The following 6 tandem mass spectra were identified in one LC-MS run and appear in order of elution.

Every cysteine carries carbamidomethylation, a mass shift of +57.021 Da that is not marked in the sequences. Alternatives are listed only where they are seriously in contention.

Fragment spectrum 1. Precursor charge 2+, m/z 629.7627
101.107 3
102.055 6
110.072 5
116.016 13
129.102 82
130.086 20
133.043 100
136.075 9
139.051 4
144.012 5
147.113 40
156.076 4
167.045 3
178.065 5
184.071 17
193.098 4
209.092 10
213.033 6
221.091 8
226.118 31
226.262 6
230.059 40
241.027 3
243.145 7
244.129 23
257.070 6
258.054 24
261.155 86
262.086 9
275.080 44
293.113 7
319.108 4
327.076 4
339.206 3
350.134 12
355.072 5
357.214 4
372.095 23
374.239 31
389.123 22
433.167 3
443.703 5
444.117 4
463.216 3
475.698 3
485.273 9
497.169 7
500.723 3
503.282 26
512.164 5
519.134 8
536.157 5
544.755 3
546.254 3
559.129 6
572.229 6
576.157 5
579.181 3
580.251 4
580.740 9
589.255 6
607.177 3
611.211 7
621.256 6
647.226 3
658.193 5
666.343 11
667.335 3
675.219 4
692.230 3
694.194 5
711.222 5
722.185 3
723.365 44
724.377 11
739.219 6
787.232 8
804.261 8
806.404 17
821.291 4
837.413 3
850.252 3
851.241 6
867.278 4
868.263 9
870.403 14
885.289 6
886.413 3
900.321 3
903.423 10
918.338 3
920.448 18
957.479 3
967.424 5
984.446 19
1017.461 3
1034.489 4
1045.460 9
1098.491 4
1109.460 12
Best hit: CNNM[Oxidation]GYEINK
Posterior probability: 99%
Intensity explained: 69%
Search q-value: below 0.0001
Ions assigned:
101.11,immonium K
102.06,immonium E
129.10,y1-H2O
130.09,y1-NH3
133.04,a1
136.08,immonium Y
147.11,y1
193.10,GY-CO internal
221.09,GY internal
243.15,y2-H2O
244.13,y2-NH3
257.07,b2-H2O
258.05,b2-NH3
261.16,y2
262.09,NM[Oxidation] internal
275.08,b2
293.11,YE internal
319.11,NM[Oxidation]G internal
350.13,GYE internal
357.21,y3-NH3
372.10,b3-NH3
374.24,y3
389.12,b3
463.22,GYEI internal
485.27,y4-H2O
497.17,M[Oxidation]GYE internal
503.28,y4
519.13,b4-NH3
536.16,b4
576.16,b5-NH3
666.34,y5
723.37,y6
739.22,b6-NH3
806.40,y7-CH4SO
821.29,b7-CH4SO
867.28,b7-H2O
868.26,b7-NH3
870.40,y7
885.29,b7
920.45,y8-CH4SO
967.42,y8-NH3
984.45,y8
1034.49,y9-CH4SO
1098.49,y9

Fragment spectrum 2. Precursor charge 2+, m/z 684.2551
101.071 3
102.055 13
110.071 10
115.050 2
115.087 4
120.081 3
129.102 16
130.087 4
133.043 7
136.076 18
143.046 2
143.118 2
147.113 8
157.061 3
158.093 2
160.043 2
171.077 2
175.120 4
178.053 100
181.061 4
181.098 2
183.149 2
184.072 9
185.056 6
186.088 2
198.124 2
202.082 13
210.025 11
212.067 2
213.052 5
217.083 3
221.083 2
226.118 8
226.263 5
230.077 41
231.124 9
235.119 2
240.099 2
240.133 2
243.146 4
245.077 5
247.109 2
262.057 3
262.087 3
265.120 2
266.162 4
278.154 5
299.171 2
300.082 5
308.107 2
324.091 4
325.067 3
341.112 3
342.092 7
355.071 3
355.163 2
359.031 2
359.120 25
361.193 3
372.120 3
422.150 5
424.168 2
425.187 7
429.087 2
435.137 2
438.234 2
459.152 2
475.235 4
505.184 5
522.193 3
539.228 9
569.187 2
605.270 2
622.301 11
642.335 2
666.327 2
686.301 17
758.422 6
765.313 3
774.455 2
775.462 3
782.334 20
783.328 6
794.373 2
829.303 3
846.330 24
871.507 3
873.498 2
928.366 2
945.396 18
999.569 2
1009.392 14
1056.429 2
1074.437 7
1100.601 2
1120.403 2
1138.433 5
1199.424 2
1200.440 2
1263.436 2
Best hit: NDEYCFNM[Oxidation]MK
Posterior probability: 95%
Intensity explained: 50%
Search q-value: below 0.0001
Ions assigned:
102.06,immonium E
120.08,immonium F
129.10,y1-H2O
130.09,y1-NH3
133.04,immonium C(cam)
136.08,immonium Y
147.11,y1
202.08,a2
212.07,b2-H2O
213.05,b2-NH3
230.08,b2
278.15,y2
341.11,b3-H2O
342.09,b3-NH3
359.12,b3
361.19,y3-CH4SO
422.15,CFN internal
425.19,y3
475.24,y4-CH4SO
539.23,y4
569.19,CFNM[Oxidation] internal
622.30,y5-CH4SO
686.30,y5
782.33,y6-CH4SO
829.30,y6-NH3
846.33,y6
945.40,y7-CH4SO
1009.39,y7
1074.44,y8-CH4SO
1138.43,y8

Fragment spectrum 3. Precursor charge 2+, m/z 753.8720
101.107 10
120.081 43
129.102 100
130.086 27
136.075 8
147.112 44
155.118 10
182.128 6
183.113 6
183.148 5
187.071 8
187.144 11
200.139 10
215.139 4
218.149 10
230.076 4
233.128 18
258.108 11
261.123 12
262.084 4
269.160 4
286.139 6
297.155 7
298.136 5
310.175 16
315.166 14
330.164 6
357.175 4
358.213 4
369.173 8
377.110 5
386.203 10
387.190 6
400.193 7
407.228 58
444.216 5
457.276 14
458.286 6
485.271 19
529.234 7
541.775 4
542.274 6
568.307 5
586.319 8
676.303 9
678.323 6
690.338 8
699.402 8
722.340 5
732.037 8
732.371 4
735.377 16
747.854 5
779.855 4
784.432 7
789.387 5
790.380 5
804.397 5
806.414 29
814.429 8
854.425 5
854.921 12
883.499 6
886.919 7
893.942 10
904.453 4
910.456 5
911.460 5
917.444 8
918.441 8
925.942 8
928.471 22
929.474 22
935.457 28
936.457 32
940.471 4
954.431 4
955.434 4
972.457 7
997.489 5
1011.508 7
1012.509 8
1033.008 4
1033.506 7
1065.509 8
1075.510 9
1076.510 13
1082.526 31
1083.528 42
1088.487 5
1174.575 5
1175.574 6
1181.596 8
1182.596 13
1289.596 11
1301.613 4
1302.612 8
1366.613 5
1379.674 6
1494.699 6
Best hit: ARTDLLNVCMDAK
Posterior probability: 90%
Intensity explained: 22%
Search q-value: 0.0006
Ions assigned:
101.11,immonium K
129.10,y1-H2O
130.09,y1-NH3
147.11,y1
218.15,y2
315.17,y3-H2O
444.22,b4
784.43,b7
883.50,b8
1174.58,b10
1175.57,b10 M+1
1289.60,b11
Probable second peptide in the scan: KADAVTLDGGM[Oxidation]VFEAGRDPYK, 3+, precursor 752.70. Ions: b2 200.14, y2 310.18, b4 386.20, y3 407.23, b5 485.27, b6 586.32, b7 699.40, y6 735.38, y7 806.41, b8 814.43, b10 928.47, y8 935.46, b11 1075.51, y9 1082.53, y10 1181.60

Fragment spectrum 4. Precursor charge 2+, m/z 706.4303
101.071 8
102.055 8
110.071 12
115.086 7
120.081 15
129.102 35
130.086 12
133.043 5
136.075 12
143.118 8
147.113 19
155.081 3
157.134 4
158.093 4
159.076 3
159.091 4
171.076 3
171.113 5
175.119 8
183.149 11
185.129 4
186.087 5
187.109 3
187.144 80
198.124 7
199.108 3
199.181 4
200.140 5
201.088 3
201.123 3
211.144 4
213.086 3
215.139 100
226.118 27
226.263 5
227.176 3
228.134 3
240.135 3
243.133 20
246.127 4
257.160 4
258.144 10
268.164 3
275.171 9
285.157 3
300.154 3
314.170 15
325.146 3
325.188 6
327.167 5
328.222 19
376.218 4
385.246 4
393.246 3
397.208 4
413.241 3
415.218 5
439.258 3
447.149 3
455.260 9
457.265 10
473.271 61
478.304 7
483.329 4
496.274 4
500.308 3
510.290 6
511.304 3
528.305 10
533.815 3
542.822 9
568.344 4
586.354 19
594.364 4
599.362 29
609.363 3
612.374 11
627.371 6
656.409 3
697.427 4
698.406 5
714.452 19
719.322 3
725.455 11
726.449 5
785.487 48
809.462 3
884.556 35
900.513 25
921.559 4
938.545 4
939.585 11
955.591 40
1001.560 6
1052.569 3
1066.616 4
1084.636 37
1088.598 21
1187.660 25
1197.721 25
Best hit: TLLEAVAKLPTQK
Posterior probability: 99%
Intensity explained: 72%
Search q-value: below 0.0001
Ions assigned:
101.07,immonium Q
102.06,immonium E
129.10,y1-H2O
130.09,y1-NH3
143.12,AV-CO internal
147.11,y1
171.11,AV internal
183.15,LP-CO internal
187.14,a2
199.11,PT internal
199.18,LL-CO internal
200.14,AK internal
201.09,EA internal
211.14,LP internal
215.14,b2
227.18,LL internal
243.13,LE internal
257.16,y2-H2O
258.14,y2-NH3
275.17,y2
300.15,EAV internal
314.17,LEA internal
327.17,PTQ internal
328.22,b3
376.22,y3
393.25,y7++
413.24,LEAV internal
439.26,b4-H2O
455.26,y4-H2O
457.27,b4
473.27,y4
478.30,y9++
500.31,a5
510.29,b5-H2O
528.31,b5
533.82,y10-H2O++
542.82,y10++
568.34,y5-H2O
586.35,y5
599.36,y11++
609.36,b6-H2O
627.37,b6
697.43,precursor-H2O++
698.41,b7
714.45,y6
785.49,y7
884.56,y8
939.59,b9
955.59,y9
1066.62,y10-H2O
1084.64,y10
1197.72,y11

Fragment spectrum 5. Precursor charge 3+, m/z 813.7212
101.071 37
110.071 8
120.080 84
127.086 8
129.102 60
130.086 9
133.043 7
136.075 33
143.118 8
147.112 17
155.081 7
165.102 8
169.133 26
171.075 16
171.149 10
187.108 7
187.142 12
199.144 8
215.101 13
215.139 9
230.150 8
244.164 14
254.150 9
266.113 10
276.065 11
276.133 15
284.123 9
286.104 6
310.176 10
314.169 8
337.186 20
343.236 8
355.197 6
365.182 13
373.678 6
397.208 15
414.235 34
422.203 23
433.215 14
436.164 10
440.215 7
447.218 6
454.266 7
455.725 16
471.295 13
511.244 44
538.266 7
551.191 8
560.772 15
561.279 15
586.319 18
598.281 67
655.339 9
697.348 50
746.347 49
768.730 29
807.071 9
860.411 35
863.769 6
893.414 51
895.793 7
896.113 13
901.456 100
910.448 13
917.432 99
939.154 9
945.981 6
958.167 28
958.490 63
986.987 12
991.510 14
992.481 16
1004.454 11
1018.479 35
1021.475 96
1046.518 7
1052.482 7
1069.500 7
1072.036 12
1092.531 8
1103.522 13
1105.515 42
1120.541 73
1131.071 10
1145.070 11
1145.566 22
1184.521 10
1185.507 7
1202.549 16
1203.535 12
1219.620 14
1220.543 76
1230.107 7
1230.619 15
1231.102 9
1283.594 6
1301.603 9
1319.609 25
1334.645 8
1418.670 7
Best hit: KTIQDCFQVVDSTGYVSNSYK
Posterior probability: 99%
Intensity explained: 64%
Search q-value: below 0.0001
Ions assigned:
101.07,immonium Q
120.08,immonium F
129.10,y1-H2O
130.09,y1-NH3
133.04,immonium C(cam)
136.08,immonium Y
147.11,y1
171.15,VV-CO internal
187.11,VS internal
187.14,TI-CO internal
199.14,VV internal
215.10,VD internal
215.14,TI internal
230.15,b2
276.07,DC internal
276.13,FQ internal
310.18,y2
314.17,VVD internal
343.24,b3
373.68,b6++
397.21,y3
422.20,y7-NH3++
436.16,CFQ internal
447.22,b7++
454.27,b4-NH3
471.30,b4
511.24,y4
551.19,QDCF internal
560.77,b9++
561.28,b9++ M+1
586.32,b5
598.28,y5
697.35,y6
746.35,b6
860.41,y7
893.41,b7
917.43,y8
1004.45,b8-NH3
1018.48,y9
1021.48,b8
1103.52,b9-NH3
1105.52,y10
1120.54,b9
1219.62,b10
1220.54,y11
1301.60,y12-H2O
1319.61,y12
1334.65,b11
1418.67,y13

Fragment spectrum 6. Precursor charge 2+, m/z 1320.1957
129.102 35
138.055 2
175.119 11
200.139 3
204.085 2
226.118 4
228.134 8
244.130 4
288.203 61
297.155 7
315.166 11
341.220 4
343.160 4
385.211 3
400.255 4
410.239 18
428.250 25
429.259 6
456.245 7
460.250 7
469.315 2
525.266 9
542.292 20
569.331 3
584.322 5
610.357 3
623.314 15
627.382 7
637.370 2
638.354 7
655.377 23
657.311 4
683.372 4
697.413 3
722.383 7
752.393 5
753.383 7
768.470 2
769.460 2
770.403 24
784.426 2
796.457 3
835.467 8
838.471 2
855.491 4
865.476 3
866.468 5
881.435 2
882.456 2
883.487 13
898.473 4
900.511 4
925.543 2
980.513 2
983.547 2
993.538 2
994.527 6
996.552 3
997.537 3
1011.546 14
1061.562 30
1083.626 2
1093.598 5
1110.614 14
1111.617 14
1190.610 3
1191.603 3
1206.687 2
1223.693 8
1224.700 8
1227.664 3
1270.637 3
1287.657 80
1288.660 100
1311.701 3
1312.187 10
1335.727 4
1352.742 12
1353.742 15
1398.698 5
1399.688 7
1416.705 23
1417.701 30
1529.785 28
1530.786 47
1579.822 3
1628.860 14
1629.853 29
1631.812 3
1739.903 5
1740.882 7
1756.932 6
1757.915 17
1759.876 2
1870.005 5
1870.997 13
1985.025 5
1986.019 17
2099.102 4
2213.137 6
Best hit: ADKINIDLQVLEPEPELVYGDLR
Posterior probability: 99%
Intensity explained: 76%
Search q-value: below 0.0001
Ions assigned:
175.12,y1
200.14,IN-CO internal
228.13,IN internal
244.13,DK internal
288.20,y2
297.16,b3-H2O
315.17,b3
341.22,INI internal
343.16,NID internal
400.26,a4
410.24,b4-H2O
428.25,b4
456.25,INID internal
460.25,y4
469.32,KINI internal
525.27,b5-NH3
542.29,b5
623.31,y5
627.38,a6
637.37,b6-H2O
638.35,b6-NH3
655.38,b6
722.38,y6
752.39,b7-H2O
753.38,b7-NH3
770.40,b7
835.47,y7
855.49,a8
865.48,b8-H2O
866.47,b8-NH3
883.49,b8
983.55,a9
993.54,b9-H2O
994.53,b9-NH3
1011.55,b9
1061.56,y9
1093.60,b10-NH3
1110.61,b10
1111.62,b10 M+1
1190.61,y10
1223.69,b11
1224.70,b11 M+1
1270.64,y11-NH3
1287.66,y11
1288.66,y11 M+1
1352.74,b12
1353.74,b12 M+1
1398.70,y12-H2O
1416.71,y12
1417.70,y12 M+1
1529.79,y13
1530.79,y13 M+1
1628.86,y14
1870.01,y16
1985.03,y17

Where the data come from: Cleavage enzyme: trypsin. The instrument in this experiment was Orbitrap Exploris 480.